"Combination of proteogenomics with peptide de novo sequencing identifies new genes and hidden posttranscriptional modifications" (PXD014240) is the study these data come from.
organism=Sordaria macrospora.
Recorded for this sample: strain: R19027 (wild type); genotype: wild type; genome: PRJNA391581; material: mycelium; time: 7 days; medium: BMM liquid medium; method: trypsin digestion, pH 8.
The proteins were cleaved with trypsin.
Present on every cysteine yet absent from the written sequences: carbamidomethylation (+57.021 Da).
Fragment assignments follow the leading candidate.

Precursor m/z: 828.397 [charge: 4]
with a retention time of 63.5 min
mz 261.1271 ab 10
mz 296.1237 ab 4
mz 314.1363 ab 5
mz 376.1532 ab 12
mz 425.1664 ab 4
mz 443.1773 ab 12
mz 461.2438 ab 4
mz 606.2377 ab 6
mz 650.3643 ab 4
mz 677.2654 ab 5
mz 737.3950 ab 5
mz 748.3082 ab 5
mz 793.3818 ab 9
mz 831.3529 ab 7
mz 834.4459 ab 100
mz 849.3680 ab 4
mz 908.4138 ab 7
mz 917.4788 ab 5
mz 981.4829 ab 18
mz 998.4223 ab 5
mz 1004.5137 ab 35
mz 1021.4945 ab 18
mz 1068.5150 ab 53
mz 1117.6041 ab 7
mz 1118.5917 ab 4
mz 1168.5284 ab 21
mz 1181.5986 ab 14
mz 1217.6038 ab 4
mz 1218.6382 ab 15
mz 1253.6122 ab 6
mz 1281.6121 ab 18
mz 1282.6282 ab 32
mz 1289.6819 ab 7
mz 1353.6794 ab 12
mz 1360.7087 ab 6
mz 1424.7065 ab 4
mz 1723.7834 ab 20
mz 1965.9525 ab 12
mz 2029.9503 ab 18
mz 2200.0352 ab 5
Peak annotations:
650.3643 → y5
737.3950 → y6
834.4459 → y7
981.4829 → y8
1068.5150 → y9
1181.5986 → y10
1353.6794 → y12
1424.7065 → y13
2029.9503 → y18
2200.0352 → y20
261.1271 → b2
376.1532 → b3
998.4223 → b8
1168.5284 → b10
1281.6121 → b11
1723.7834 → b15
917.4788 → y8-CH4SO
1004.5137 → y9-CH4SO
1117.6041 → y10-CH4SO
1218.6382 → y11-CH4SO
1289.6819 → y12-CH4SO
1965.9525 → y18-CH4SO
1253.6122 → a11
296.1237 → int. PDT-H2O
314.1363 → int. PDT
443.1773 → int. PDTE
606.2377 → int. PDTEY
Candidate: LM(+15.99)DIDQEHLGIPDTEYAATISM(+15.99)PSAEFKR
Confidence in the match: 99%
Mods: oxidation on M2 and oxidation on M22
Molecular formula: C143H224N36O50S2
Matched intensity: 80%
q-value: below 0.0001
Protein match: DNA sliding clamp PCNA (SMACR_04881, A0A8S8ZZH9)
Measured neutral mass: 3309.559 Da
Residues the ladder does not order: L1-M2, I4-H8, P12-E15, A18-T19, A25-R29